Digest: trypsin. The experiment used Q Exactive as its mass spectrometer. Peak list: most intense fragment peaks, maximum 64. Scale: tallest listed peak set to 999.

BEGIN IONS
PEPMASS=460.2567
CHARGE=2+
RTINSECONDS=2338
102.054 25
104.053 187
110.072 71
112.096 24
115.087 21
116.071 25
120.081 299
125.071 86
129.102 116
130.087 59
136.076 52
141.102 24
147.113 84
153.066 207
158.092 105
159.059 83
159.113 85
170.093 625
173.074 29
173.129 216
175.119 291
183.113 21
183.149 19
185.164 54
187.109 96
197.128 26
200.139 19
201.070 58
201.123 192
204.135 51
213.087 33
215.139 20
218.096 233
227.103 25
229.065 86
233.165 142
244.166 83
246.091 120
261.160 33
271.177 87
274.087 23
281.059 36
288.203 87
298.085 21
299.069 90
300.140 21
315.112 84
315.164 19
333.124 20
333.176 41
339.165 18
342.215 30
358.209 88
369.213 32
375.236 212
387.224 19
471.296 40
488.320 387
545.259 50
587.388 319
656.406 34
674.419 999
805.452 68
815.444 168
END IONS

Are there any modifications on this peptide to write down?
No modifications to list.

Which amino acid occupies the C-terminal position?
Arginine, R.

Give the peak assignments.
175.12	y1
288.20	y2
375.24	y3
488.32	y4
587.39	y5
674.42	y6
805.45	y7
246.09	b2
333.12	b3
158.09	y1-NH3
271.18	y2-NH3
358.21	y3-NH3
471.30	y4-NH3
656.41	y6-H2O
229.07	b2-NH3
315.11	b3-H2O
218.10	a2
159.11	SV-CO internal
173.13	IS-CO internal
183.11	IS-H2O internal
187.11	SV internal
201.12	IS internal
387.22	SVIS internal
104.05	imm M

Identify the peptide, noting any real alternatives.
NMSVISLR (0.99)

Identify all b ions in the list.
b2 and b3.

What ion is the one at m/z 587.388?
For m/z 587.388, the assignment is y5: the last 5 residues (VISLR), charge 1+.

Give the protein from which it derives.
UDP-glucose 4-epimerase (galE, S5ZXG7, Treponema pedis), residues 170 to 177.